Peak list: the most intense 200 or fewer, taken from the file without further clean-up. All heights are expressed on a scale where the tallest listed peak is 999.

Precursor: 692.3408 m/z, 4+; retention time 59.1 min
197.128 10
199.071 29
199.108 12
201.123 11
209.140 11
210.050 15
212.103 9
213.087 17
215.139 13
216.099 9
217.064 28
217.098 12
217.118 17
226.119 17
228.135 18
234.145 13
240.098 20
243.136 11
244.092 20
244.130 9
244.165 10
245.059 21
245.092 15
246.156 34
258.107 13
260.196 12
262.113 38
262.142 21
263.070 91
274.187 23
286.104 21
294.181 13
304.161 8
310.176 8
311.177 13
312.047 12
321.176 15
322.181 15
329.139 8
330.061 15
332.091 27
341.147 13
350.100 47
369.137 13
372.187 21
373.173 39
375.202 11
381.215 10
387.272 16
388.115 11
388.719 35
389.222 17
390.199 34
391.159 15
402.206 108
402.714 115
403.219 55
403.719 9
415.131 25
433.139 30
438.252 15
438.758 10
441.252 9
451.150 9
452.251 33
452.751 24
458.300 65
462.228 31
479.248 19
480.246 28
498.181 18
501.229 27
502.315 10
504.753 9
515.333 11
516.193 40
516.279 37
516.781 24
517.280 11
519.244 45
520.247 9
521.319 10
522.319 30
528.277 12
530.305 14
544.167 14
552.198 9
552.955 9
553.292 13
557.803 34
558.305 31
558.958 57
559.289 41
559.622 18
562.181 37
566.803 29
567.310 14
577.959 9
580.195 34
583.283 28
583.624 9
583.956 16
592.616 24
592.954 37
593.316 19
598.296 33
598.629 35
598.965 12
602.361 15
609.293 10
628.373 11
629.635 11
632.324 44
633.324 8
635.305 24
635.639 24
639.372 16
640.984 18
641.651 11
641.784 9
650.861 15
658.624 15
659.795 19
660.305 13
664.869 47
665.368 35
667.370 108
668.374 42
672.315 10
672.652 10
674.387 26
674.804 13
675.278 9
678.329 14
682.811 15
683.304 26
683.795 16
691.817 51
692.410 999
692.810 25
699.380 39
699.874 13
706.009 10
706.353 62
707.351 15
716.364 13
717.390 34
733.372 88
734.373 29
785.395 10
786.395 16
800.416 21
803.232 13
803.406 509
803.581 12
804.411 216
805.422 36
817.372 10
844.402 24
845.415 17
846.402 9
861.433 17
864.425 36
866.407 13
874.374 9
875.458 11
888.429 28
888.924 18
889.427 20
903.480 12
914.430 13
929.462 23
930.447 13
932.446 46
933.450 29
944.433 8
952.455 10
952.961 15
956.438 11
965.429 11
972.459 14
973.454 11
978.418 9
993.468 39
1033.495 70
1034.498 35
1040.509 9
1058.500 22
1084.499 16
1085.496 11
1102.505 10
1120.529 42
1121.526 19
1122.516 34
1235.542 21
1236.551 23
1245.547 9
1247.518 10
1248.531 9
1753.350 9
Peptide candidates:
* RPYIHHVQTPVCKDCQQTLEQDK	0.99
Calculated monoisotopic mass: 2765.3378 Da
Error: -1.3 ppm
Cleavages seen: 15 of 22
Protein: Vitellogenin-6 (vit-6, P18948)
Position in protein: 221-243
Taxon: Caenorhabditis elegans
Fragment annotation: 244.13 y2-18, 262.14 y2, 372.19 y3-18, 373.17 y3-17, 390.20 y3, 402.71 b6^2, 403.22 b6^2 isotope, 403.72 b6^2 2nd isotope, 452.25 b7^2, 452.75 b7^2 isotope, 501.23 y4-18, 502.32 a4, 516.28 b8^2, 516.78 b8^2 isotope, 517.28 b8^2 2nd isotope, 519.24 y4, 520.25 y4 isotope, 530.31 b4, 557.80 b9-18^2, 558.31 b9-18^2 isotope, 558.96 b14^3, 559.29 b14^3 isotope, 559.62 b14^3 2nd isotope, 566.80 b9^2, 567.31 b9^2 isotope, 632.32 y5, 633.32 y5 isotope, 639.37 a5, 659.80 y11-17^2, 664.87 b11^2, 665.37 b11^2 isotope, 667.37 b5, 668.37 b5 isotope, 716.36 b12^2, 733.37 y6, 734.37 y6 isotope, 844.40 y7-17, 861.43 y7, 903.48 b7, 932.45 y16^2, 972.46 y8-17, 973.45 y8-17 isotope

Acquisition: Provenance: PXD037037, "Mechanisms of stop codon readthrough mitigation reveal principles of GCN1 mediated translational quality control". Species in the dataset: Caenorhabditis elegans and Homo sapiens. Protein cleavage by trypsin. Instrument: Q Exactive HF (fragmentation by HCD).